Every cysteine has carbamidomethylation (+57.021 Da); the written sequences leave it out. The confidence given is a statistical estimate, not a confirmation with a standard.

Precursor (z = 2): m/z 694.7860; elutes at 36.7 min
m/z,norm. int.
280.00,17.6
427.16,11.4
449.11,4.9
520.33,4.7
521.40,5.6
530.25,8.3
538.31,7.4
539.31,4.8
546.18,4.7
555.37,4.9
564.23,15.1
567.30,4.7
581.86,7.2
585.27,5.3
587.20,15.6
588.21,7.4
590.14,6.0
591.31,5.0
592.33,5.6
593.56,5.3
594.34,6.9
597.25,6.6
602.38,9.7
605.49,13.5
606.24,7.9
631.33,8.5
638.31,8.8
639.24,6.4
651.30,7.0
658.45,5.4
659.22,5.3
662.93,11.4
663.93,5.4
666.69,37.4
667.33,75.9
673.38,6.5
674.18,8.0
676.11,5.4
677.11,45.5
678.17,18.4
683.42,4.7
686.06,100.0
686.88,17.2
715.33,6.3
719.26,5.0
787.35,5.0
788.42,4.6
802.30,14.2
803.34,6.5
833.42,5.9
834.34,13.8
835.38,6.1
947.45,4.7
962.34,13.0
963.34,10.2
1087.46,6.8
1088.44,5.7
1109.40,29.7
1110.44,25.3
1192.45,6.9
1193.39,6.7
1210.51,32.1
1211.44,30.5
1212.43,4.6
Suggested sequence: DSVYHLSCFTC
Certainty: very high
Explained intensity: 43% | Bond coverage: 7 of 10 | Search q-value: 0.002 | Measured neutral mass: 1387.557 Da | Termini: one end was not made by the enzyme
Peak assignments: 686.06 [precursor-H2O++]; 1210.51 [b_10]; 1211.44 [b_10 isotope]; 1109.40 [b_9]; 1110.44 [b_9 isotope]; 280.00 [y_2]; 587.20 [y_4]; 802.30 [b_7]; 962.34 [b_8]; 427.16 [y_3]; 963.34 [b_8 isotope]; 674.18 [y_5]; 588.21 [y_4 isotope]; 1192.45 [b_10-H2O]; 1087.46 [y_8]; 803.34 [b_7 isotope]; 715.33 [b_6]; 1088.44 [y_8 isotope]; 787.35 [y_6]

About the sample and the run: The spectra come from Orbitrap Fusion ETD, and fragmentation was by CID. Fragment tolerance: 0.5 m/z. Origin: chemical peptide synthesis.